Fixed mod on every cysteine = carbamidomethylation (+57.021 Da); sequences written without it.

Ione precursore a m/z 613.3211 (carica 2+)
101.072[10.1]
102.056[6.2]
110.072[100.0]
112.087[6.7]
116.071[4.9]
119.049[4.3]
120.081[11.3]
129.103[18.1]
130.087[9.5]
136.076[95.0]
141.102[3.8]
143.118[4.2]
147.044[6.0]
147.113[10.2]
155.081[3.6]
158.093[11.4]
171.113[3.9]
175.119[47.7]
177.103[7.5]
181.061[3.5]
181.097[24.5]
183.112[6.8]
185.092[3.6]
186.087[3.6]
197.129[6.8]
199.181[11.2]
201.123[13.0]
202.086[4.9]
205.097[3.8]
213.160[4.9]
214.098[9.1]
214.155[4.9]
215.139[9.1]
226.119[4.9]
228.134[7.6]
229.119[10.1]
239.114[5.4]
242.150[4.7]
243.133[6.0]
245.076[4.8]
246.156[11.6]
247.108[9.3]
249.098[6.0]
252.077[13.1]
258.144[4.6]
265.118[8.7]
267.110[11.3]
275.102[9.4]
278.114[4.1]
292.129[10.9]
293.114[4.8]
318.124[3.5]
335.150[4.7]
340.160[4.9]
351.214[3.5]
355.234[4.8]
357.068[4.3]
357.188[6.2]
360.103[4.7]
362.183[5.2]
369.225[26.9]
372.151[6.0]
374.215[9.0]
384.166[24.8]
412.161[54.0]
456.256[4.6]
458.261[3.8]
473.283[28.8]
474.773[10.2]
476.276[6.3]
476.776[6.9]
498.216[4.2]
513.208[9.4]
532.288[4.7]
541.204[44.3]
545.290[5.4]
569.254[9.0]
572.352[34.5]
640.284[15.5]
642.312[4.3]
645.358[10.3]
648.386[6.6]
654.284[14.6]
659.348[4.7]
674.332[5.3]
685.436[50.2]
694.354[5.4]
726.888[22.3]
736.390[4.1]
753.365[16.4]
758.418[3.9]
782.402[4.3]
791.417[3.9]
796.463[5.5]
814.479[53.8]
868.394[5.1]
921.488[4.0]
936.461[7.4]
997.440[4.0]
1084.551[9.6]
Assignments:
101.07: immonium Q
102.06: immonium E
110.07: immonium H
112.09: immonium R-NH3
136.08: immonium Y
158.09: y1-NH3
175.12: y1
213.16: internal-LV
215.14: internal-EL-CO
228.13: internal-VQ
239.11: internal-HE-CO
243.13: internal-EL
246.16: y2
247.11: a2
249.10: internal-HE-H2O
267.11: internal-HE
275.10: b2
357.19: y3-NH3
374.22: y3
384.17: a3
412.16: b3
456.26: y4-NH3
473.28: y4
476.28: y8++
476.78: y8++ isotope
513.21: a4
541.20: b4
572.35: y5
654.28: b5
685.44: y6
796.46: y7-H2O
814.48: y7
Top hit: [Gln->pyro-Glu]-QYHELVVQAR - 0.99
Modifications: cyclisation to pyroglutamate on the N-terminus | Chemical formula: C55H84N16O16 | Monoisotopic mass: 1224.6251 Da | Error: +2.1 ppm | Bonds covered: 8 of 9 | Protein match: MICOS complex subunit MIC60 (IMMT, Q16891) | Position in protein: 357-366 | Stretches of unproven order: Q1-Y2

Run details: This one is from Homo sapiens. HEPES/NP-40 lysis, reduction, alkylation, in-solution trypsin digestion, C18 desalting, SCX fractionation, Fe-IMAC phosphopeptide enrichment; EASY-nLC C18 nano-LC on a Q Exactive, positive-mode DDA top-10 HCD, 110 min gradient. Experimental condition: material: primary macrophages; treatment: uninfected; time: 6 h; extract: phosphopeptide enrichment (iron affinity); method: Q Exactive positive DDA top10 HCD, 110 min gradient. Fragment ions were generated by HCD.